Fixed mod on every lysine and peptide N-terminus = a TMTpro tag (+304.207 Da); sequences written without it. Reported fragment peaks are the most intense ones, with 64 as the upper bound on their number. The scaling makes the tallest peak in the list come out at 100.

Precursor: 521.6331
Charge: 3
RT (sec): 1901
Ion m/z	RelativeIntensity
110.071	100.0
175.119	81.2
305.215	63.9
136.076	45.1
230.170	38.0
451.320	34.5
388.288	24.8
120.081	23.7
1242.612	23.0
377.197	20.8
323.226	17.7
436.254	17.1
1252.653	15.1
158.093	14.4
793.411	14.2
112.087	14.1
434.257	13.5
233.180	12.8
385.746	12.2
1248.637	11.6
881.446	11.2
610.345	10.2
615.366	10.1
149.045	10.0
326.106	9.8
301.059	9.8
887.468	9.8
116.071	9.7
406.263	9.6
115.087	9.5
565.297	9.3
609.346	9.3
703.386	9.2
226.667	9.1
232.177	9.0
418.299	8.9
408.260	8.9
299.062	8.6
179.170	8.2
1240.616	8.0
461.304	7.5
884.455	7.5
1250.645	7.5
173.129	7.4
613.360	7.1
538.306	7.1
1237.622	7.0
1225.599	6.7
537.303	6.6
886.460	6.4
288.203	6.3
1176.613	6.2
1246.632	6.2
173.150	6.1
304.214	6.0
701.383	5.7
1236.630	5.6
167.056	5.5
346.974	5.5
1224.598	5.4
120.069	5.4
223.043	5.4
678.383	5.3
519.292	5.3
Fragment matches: y1 = 175.119, y2^2 = 304.214, y3^2 = 385.746, b1 = 434.257, b2 = 565.297, b3 = 678.383, b4 = 793.411, y1-NH3 = 158.093, a1 = 406.263, a2 = 537.303, immonium R-NH3 = 112.087, immonium Y = 136.076, intact tag = 305.215
Top hit: EMLDYKR (confidence 98%)
Molecular formula: C57[13C]14H117N13[15N]4O19S
Mass error: -0.6 ppm
Intensity explained: 32%
Bonds covered: 6 of 6
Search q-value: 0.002
Protein match: UBX domain-containing protein 4 (UBXN4, Q92575)
Taxon: Homo sapiens
Neutral mass: 1561.877 Da
Residues the ladder does not order: none

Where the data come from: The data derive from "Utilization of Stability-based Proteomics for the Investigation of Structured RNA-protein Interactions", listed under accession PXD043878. Sample from Homo sapiens. Sample conditions: strain: LNCaP; material: nuclear lysate. Proteolysis: trypsin. Setup: Orbitrap Exploris 480, HCD.